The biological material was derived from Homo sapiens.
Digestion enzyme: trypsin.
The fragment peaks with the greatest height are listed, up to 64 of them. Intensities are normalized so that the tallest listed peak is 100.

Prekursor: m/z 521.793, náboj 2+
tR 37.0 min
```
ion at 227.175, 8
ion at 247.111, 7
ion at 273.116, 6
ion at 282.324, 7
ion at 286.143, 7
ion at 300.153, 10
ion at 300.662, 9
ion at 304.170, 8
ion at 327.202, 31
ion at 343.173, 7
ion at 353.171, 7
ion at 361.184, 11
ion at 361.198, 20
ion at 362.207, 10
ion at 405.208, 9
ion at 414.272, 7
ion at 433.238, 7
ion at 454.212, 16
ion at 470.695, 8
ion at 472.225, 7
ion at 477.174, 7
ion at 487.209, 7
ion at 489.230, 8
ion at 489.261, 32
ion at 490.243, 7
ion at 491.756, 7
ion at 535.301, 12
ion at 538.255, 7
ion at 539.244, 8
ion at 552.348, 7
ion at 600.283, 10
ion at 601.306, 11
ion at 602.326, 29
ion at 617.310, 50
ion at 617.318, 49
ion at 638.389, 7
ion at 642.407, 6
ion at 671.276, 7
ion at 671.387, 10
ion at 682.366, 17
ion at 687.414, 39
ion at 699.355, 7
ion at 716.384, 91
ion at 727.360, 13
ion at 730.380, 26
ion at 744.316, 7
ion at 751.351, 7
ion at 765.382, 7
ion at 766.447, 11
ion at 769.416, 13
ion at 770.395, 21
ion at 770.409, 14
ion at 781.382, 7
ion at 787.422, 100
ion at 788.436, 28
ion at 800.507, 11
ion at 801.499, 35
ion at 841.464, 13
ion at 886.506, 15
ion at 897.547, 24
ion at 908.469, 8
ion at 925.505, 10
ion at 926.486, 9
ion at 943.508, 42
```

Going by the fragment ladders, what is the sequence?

Precursor: m/z 521.793; charge: 2+; neutral mass: 1041.571 Da.

y ions, from the C-terminus, starting at water plus a proton (19.018):
y2 361.198: +342.180 = a mass that would fit R + W
y3 489.261: +128.063 = Q
y4 617.318: +128.057 = Q
y5 716.384: +99.066 = V
y6 787.422: +71.038 = A
y7 886.506: +99.084 = V
y8 943.508: +57.002 = G
Subtracting the last y ion from MH+: 99.07 = V

Partial sequence: VGVAVQQ<342.180>.

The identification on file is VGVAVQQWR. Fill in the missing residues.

342.180: WR, 342.180 by calculation
Its calculated mass is 1041.572 Da, and the precursor gives 1041.571.

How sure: 0.99
Annotated peaks: 327.202 = b4+, 361.198 = y2+, 472.225 = y3-NH3+, 489.261 = y3+, 600.283 = y4-NH3+, 617.318 = y4+, 699.355 = y5-NH3+, 716.384 = y5+, 770.395 = y6-NH3+, 787.422 = y6+, 886.506 = y7+, 926.486 = y8-NH3+, 943.508 = y8+